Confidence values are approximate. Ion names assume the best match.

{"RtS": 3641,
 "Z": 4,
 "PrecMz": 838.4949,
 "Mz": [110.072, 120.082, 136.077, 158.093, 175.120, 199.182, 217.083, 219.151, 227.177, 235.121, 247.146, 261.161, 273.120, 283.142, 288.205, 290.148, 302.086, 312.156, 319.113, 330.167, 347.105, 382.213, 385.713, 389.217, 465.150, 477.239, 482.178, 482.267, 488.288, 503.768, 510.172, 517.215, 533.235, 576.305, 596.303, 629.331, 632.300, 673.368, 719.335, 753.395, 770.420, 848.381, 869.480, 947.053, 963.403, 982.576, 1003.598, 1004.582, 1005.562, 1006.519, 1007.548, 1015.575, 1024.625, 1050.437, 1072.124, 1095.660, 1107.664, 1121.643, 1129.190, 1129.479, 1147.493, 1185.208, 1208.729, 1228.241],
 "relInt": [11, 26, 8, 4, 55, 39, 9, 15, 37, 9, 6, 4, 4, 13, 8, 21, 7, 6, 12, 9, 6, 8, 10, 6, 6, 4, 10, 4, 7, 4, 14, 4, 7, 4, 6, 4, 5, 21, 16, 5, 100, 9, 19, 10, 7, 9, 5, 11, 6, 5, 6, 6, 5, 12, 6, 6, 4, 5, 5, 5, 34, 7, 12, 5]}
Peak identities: 175.120 y1 +R | 290.148 y2 +D | 389.217 y3 +V | 488.288 y4 +V | 673.368 y6 +GQ | 770.420 y7 +P | 385.713 y7²⁺ | 869.480 y8 +V | 982.576 y9 +I | 1095.660 y10 +L | 947.053 y17²⁺ | 1003.598 y18²⁺ +I | 1004.582 y26³⁺ | 227.177 b2 +LL | 1208.729 b10 | 1072.124 b18²⁺ | 1185.208 b20²⁺ +LL | 158.093 y1-NH3 | 273.120 y2-NH3 | 753.395 y7-NH3 | 199.182 a2 | 235.121 internal PH | 283.142 internal PGQ | 382.213 internal VPGQ | 596.303 internal PGQVVD | 110.072 immonium H | 136.077 immonium Y
Best match: LLIPHTRYTLHINTLARELLIVPGQVVDR
Certainty: 0.99
Modifications: none
Molecular formula: C153H256N44O40
Monoisotopic mass: 3349.9350 Da
Intensity explained: 60%
Source protein: Polyunsaturated fatty acid lipoxygenase ALOX15B (ALOX15B, O15296)
Species: Homo sapiens
Measured neutral mass: 3349.950 Da
Order taken from the database: P4-L10, N13-E18, G24-Q25

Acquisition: Material from Homo sapiens was analysed. For digestion, trypsin was used. Fragmentation type: HCD.